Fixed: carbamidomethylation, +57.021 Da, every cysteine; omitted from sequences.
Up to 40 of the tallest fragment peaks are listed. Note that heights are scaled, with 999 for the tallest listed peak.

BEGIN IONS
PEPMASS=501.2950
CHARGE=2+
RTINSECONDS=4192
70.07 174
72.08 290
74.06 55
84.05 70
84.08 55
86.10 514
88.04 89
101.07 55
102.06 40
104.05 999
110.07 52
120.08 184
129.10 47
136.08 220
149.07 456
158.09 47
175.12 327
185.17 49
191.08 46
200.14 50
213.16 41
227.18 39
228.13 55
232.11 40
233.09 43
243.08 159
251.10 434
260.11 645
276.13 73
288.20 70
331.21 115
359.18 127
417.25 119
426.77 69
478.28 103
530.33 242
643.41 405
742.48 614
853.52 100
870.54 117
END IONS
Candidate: MQVILLER
Confidence: almost certain
Next best: none
Molecular formula: C44H80N12O12S
Explained intensity: 70%
Species: Paracoccus denitrificans
Observed mass: 1000.575 Da
Order not fixed by the main ion series: L6-E7
Fragment assignments: 175.12 = y1 | 417.25 = y3 | 530.33 = y4 | 643.41 = y5 | 742.48 = y6 | 870.54 = y7 | 260.11 = b2 | 359.18 = b3 | 158.09 = y1-NH3 | 853.52 = y7-NH3 | 426.77 = y7-H2O 2+ | 243.08 = b2-NH3 | 232.11 = a2 | 185.17 = internal-VI-CO | 200.14 = internal-QV-CO | 213.16 = internal-VI | 227.18 = internal-IL | 228.13 = internal-QV | 72.08 = imm V | 84.05 = imm E-H2O | 86.10 = imm L/I | 101.07 = imm Q | 102.06 = imm E | 104.05 = imm M

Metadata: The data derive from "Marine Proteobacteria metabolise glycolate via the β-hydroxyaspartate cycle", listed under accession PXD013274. The origin of the sample is Paracoccus denitrificans PD1222. Sample details: strain: PD1222; material: cells; time: mid-exponential phase; extract: SDS lysate, tryptic peptides (SP3). Protease: trypsin. Acquisition instrument: Q Exactive.